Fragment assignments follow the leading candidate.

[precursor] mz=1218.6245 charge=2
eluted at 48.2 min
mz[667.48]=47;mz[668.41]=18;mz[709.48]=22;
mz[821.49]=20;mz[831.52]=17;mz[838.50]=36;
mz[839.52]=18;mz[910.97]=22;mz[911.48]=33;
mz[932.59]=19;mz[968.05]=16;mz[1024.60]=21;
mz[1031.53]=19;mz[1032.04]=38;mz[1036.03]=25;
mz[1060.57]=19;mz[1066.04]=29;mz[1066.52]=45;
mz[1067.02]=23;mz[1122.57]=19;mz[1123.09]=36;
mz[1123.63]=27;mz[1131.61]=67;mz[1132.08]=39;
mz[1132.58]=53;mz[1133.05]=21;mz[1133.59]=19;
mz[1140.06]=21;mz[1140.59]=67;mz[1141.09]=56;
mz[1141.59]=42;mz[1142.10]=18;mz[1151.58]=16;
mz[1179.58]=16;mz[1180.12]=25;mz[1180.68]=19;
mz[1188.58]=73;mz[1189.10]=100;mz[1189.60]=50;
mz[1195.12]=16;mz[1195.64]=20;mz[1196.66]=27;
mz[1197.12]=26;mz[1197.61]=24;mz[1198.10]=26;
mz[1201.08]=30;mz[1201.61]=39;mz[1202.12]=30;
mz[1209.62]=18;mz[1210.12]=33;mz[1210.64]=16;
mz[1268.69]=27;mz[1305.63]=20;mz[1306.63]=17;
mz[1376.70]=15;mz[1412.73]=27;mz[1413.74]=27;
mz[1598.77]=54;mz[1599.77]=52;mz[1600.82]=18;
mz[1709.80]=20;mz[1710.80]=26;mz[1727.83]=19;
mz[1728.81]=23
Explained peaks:
ion	m/z
y7	831.52
y8 +T	932.59
y9 +Q	1060.57
y10 +A	1131.61
y11 +H	1268.69
y13 +GS	1412.73
y14 +W	1598.77
y15 +E	1727.83
b3 +(+229.16)-HWR	709.48
b4 +E	838.50
b5 +W	1024.60
b8 +GSH	1305.63
b9 +A	1376.70
b13^2	910.97
b15^2 +IQ	1031.53
y15-H2O	1709.80
y15-NH3	1710.80
b4-NH3	821.49
b7-NH3	1151.58
a7	1140.59
precursor-H2O^2	1210.12
b4+i	839.52
b8+i	1306.63
y13+i	1413.74
y14+i	1599.77
y15+i	1728.81
Proposed sequence: (+229.16)-HWREWGSHAQTSQIQSIR, probability 99%
Modifications: a TMT 6/10/11-plex tag on the N-terminus | Precursor mass error: -2.7 ppm | Bonds covered: 10 of 17 | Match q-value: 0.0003 | Measured neutral mass: 2435.234 Da | Residues the ladder does not order: H1-R3, G6-S7, S12-Q13, I14-Q15, S16-R18

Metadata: Species listed for the study: Homo sapiens and Bos taurus. The study maps C-terminal cyclic imide post-translational modifications in proteins and tests whether the E3 ligase adaptor cereblon recognises them as degrons. Proteomes of tissues (red blood cells, bovine lens) and human cell lines were profiled by TMT-labelled quantitative proteomics to see how cereblon regulates these modifications globally. Experimental condition: material: eye lens; extract: tryptic peptides, high-pH reversed-phase fraction; fraction: 4. The protease used was trypsin. Fragmentation by CID; spectra measured on Orbitrap Fusion Lumos. Expect fragment mass errors of up to 0.5 m/z.